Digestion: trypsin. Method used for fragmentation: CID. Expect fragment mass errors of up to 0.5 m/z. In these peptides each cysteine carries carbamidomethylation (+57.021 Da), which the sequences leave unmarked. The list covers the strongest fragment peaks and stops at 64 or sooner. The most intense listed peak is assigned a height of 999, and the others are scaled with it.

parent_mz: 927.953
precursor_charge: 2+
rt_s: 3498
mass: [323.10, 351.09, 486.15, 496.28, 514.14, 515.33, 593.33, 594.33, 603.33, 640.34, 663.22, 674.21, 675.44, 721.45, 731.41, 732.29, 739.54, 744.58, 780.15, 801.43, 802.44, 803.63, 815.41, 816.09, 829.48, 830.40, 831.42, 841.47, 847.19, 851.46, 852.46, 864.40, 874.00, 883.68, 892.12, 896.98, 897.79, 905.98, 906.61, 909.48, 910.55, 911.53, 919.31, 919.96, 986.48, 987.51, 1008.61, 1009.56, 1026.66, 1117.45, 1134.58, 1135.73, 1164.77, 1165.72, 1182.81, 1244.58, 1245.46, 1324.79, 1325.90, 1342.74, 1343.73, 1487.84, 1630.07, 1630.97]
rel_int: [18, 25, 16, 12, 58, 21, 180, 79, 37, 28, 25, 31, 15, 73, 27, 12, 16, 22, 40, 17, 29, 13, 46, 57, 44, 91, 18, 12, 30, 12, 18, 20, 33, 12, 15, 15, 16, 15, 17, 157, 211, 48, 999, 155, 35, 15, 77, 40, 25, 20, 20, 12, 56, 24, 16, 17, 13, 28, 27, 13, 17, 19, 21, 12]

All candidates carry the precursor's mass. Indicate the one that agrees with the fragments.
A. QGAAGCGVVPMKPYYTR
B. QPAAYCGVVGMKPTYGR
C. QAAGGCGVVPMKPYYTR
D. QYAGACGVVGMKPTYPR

Choose B, QPAAYCGVVGMKPTYGR. Matched b and y ions stand at 2 for A, 17 for B, 2 for C and 4 for D.

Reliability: very strong
What each peak is: y4 at 496.28, y5 +P at 593.33, y6 +K at 721.45, y7 +M at 852.46, y8 +G at 909.48, y9 +V at 1008.61, y11 +GV at 1164.77, y12 +C at 1324.79, y13^2+ +Y at 744.58, y14^2+ +A at 780.15, y15^2+ +A at 815.41, b11 at 1134.58, b4-NH3 at 351.09, b5-NH3 at 514.14, b6-NH3 at 674.21, b7-NH3 at 731.41, b8-H2O at 829.48, b8-NH3 at 830.40, b10-NH3 at 986.48, b11-NH3 at 1117.45, parent-H2O^2+ at 919.31, b5-NH3 isotope at 515.33, y5 isotope at 594.33, b7-NH3 isotope at 732.29, b8-NH3 isotope at 831.42, b10-NH3 isotope at 987.51, y9 isotope at 1009.56, b11 isotope at 1135.73, y11 isotope at 1165.72, y12 isotope at 1325.90